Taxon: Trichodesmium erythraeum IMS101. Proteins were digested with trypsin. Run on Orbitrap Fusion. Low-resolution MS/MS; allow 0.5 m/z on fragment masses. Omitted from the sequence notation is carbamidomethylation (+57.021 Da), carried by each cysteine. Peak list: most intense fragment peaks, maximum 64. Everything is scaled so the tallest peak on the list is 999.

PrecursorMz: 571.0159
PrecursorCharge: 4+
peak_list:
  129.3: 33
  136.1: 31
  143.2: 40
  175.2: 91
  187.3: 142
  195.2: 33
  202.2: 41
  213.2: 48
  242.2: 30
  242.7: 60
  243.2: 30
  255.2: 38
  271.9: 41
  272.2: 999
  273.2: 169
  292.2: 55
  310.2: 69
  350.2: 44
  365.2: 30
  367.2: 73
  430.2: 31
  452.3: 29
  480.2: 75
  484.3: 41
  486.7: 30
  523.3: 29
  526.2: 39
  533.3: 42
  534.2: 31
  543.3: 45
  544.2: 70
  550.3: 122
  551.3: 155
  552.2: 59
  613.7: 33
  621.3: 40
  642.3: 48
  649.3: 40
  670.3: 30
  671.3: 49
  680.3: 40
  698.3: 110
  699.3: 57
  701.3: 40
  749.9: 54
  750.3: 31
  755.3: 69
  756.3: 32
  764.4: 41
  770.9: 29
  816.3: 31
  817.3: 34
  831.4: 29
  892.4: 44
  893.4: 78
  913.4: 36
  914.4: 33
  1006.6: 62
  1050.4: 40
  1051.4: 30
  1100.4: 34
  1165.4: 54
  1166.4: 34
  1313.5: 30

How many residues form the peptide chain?
20 residues long.

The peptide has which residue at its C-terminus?
Residue: arginine (R).

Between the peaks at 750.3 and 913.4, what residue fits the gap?
The two peaks differ by 163.1; this matches tyrosine (Y), residue mass 163.1.

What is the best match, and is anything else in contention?
DGHGLAFFDGTHLYEHPDPR
ID confidence: confident, 99%

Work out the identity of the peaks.
136.1 imm Y, 175.2 y1, 242.7 y4 2+, 255.2 y2-NH3, 272.2 y2, 292.2 b3-H2O, 310.2 b3, 367.2 b4, 452.3 a5, 480.2 b5, 484.3 y4, 533.3 b6-H2O, 551.3 b6, 552.2 b6 M+1, 621.3 y5, 680.3 b7-H2O, 698.3 b7, 699.3 b7 M+1, 750.3 y6, 913.4 y7